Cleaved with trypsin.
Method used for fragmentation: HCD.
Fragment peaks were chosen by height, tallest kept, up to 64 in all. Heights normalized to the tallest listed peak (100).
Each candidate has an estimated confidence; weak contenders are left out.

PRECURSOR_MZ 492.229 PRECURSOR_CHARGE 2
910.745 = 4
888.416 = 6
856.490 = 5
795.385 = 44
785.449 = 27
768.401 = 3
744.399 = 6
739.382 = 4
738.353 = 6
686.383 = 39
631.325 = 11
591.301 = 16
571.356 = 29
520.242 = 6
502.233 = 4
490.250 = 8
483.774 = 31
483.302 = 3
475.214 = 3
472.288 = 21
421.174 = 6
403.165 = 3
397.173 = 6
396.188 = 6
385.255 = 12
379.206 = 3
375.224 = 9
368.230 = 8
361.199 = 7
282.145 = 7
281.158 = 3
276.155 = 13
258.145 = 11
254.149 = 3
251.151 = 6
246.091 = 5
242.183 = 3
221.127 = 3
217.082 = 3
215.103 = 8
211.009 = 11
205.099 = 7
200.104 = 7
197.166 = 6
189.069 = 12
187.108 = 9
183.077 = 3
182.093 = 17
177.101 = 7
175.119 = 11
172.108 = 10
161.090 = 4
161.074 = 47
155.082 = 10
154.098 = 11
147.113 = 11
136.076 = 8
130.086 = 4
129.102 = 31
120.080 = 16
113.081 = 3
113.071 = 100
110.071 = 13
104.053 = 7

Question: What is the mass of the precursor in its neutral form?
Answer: 982.443 Da = 2 × (m/z − 1.00728).

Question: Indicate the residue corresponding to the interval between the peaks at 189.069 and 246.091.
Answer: Observed 57.022, residue mass 57.021, matched to glycine (G).

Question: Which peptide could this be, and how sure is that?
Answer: GMGFTDVEK
How sure: very strong

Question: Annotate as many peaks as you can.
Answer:
161.074 a2
795.385 y7
129.102 y1-H2O
591.301 y5
120.080 imm F
276.155 y2
189.069 b2
147.113 y1
258.145 y2-H2O
375.224 y3
490.250 y4
104.053 imm M
421.174 internal GFTD
246.091 b3
130.086 y1-NH3